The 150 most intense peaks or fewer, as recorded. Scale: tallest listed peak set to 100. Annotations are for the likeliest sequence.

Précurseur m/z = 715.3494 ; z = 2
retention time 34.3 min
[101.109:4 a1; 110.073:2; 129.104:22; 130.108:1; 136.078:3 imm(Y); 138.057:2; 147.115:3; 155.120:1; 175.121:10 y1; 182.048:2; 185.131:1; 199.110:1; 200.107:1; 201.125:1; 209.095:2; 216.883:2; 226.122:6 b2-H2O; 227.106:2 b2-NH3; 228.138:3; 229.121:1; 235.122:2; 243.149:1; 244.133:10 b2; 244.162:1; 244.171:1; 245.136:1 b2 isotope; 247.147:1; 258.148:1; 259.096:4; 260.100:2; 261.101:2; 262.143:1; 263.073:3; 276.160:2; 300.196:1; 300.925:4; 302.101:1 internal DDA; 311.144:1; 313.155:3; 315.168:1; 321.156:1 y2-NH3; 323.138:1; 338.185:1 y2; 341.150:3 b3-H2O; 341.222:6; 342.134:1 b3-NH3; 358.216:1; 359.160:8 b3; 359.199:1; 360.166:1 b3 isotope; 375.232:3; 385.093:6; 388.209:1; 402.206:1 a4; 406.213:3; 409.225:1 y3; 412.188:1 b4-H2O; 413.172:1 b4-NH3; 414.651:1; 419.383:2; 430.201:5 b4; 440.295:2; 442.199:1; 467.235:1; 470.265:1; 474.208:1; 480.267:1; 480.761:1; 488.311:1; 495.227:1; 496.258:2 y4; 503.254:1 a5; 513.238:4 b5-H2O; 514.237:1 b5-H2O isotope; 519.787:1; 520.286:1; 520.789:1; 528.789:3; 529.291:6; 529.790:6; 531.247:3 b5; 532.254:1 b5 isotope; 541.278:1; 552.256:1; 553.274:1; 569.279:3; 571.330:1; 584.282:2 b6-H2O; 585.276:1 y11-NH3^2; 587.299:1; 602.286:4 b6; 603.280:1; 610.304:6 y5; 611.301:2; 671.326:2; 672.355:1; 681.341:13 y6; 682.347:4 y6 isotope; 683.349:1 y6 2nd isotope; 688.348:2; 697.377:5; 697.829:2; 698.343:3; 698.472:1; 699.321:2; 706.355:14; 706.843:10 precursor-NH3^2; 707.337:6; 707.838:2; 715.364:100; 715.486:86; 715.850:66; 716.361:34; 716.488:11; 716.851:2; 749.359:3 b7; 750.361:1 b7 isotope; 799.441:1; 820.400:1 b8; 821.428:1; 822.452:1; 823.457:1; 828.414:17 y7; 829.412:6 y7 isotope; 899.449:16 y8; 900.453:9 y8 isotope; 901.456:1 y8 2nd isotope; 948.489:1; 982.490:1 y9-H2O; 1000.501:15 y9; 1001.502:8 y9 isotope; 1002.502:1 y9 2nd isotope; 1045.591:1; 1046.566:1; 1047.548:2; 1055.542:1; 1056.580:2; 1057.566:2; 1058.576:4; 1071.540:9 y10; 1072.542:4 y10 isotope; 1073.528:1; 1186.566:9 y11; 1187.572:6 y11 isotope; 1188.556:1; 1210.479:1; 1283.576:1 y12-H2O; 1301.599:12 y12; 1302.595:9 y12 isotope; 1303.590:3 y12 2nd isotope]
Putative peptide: KDDATAFANSAYR, probability 0.99
Elemental formula: C61H92N18O22; Calculated mass: 1428.6634 Da; Species: Brochothrix thermosphacta

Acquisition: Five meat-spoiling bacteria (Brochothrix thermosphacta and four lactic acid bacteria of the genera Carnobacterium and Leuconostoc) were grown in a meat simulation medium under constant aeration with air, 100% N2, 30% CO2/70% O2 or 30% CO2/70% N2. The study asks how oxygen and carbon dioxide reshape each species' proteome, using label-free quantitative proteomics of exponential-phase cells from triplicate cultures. Sample details: material: bacterial cells; medium: meat simulation medium; time: exponential growth phase. The sample was digested using trypsin. Mass spectrometer: Q Exactive HF-X. Fragmentation method: HCD.